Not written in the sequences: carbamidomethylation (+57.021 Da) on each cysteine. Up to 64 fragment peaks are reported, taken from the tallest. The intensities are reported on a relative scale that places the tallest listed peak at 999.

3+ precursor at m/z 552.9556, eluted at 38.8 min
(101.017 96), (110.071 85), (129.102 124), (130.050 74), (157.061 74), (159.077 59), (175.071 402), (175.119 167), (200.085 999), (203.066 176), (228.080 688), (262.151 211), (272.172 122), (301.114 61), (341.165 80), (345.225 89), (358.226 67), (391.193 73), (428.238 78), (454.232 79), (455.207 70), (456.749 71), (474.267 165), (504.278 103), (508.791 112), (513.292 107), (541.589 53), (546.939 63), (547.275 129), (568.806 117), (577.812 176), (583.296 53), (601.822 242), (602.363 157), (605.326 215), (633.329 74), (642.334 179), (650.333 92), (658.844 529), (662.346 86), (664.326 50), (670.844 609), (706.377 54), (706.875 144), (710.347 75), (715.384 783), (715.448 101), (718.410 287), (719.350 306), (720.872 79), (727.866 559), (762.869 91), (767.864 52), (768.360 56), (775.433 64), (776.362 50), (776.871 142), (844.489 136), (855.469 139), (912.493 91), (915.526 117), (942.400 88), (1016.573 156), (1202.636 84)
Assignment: none found

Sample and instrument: Digest: trypsin. Source instrument: Orbitrap Ascend.